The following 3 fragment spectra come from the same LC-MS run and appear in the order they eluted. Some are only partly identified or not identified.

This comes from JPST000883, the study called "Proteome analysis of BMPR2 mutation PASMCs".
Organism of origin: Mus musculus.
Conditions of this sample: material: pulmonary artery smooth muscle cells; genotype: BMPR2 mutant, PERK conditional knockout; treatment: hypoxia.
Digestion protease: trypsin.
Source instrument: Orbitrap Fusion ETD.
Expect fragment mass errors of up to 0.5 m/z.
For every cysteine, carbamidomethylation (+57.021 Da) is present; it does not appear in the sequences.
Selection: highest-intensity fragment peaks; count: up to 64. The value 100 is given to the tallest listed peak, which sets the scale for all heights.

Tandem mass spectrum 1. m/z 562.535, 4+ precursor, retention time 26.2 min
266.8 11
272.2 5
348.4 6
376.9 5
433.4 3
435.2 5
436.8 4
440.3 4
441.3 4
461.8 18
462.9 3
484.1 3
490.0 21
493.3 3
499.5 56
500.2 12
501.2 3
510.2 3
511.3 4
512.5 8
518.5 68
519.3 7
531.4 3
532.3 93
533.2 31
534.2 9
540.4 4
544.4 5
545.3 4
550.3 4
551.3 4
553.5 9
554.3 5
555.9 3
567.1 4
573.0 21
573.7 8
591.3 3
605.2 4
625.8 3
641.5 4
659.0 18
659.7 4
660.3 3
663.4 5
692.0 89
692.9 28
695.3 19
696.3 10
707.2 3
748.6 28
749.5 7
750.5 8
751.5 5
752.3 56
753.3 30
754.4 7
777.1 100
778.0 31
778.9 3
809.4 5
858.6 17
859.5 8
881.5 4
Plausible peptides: not identified
Neutral mass: 2246.111 Da

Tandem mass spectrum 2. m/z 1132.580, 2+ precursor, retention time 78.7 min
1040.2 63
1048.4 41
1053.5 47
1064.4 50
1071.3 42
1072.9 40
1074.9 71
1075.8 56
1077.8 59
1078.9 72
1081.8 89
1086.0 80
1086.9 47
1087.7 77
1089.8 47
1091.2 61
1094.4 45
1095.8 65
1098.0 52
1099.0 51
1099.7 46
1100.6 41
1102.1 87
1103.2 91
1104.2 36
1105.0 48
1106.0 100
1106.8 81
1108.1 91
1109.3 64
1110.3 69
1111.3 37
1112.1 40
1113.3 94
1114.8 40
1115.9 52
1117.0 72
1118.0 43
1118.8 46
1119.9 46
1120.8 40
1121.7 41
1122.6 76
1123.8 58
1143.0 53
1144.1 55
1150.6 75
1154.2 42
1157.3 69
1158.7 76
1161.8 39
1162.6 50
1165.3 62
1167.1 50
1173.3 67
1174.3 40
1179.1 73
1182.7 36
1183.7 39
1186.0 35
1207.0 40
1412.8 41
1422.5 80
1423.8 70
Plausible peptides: unknown
Neutral mass: 2263.145 Da

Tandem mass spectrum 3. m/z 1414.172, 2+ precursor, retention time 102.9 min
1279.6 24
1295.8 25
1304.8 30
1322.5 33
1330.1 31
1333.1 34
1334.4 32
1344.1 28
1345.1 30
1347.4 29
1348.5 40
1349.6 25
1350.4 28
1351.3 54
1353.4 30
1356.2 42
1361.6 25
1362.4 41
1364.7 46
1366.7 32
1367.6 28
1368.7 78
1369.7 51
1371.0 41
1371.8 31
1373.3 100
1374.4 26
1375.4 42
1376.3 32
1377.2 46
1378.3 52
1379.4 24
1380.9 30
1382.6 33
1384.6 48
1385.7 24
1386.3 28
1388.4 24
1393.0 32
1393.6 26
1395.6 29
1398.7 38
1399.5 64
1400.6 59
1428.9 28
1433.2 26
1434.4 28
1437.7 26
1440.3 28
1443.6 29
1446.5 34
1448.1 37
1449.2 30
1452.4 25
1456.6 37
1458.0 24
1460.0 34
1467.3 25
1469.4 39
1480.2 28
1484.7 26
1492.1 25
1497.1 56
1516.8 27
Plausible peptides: none found
Neutral mass: 2826.329 Da